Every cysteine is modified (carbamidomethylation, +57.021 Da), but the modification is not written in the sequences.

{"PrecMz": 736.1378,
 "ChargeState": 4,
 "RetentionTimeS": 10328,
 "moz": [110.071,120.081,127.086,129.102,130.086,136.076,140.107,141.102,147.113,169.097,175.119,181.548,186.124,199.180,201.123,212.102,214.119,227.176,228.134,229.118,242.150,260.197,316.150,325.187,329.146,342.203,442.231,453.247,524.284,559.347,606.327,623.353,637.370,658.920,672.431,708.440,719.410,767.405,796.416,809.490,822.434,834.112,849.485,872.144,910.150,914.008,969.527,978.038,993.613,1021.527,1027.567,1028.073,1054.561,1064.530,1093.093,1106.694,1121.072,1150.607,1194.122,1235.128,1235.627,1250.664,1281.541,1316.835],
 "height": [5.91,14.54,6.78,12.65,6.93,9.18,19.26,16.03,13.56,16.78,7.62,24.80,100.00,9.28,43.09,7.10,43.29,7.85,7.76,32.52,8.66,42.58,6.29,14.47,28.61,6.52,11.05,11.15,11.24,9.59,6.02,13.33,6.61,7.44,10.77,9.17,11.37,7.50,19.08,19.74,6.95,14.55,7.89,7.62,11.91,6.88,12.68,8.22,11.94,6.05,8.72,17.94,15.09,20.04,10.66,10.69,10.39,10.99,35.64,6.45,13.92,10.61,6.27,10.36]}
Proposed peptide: NVDLLSDMVQEHDEPILK[Propionyl]HLK[Propionyl]DIK (confidence 0.90)
PTMs: propionylation on K18 and propionylation on K21
Molecular formula: C130H213N33O42S
Matched intensity: 68%
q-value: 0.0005
Species: Homo sapiens
What each peak is: imm(H) at 110.07, y1-H2O at 129.10, y1-NH3 at 130.09, y1 at 147.11, a2 at 186.12, int LL-CO at 199.18, int LS at 201.12, b2 at 214.12, int LL at 227.18, int VQ at 228.13, int DL at 229.12, y2 at 260.20, int LSD at 316.15, b3 at 329.15, int DLL at 342.20, b4 at 442.23, y4 at 559.35, y10^2 at 658.92, y5 at 672.43, y18^3 at 767.41, y19^3 at 796.42, y6 at 809.49, y20^3 at 834.11, y13^2 at 849.49, y22^3 at 910.15, y14^2 at 914.01, y15-NH3^2 at 969.53, y15^2 at 978.04, y7 at 993.61, y16^2 at 1027.57, y16^2 iso1 at 1028.07, y17^2 at 1093.09, y8 at 1106.69, y18^2 at 1150.61, y19^2 at 1194.12, y20^2 at 1250.66, y10 at 1316.84

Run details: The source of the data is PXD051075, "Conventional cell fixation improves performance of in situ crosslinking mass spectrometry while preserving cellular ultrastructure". Organisms in this study: Escherichia coli and Homo sapiens. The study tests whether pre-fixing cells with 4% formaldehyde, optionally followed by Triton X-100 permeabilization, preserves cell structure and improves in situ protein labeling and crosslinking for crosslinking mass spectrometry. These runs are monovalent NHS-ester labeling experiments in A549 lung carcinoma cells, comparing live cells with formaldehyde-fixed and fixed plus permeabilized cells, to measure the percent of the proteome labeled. Protein digestion was performed with trypsin. Acquisition details: instrument Orbitrap Eclipse, fragmentation HCD.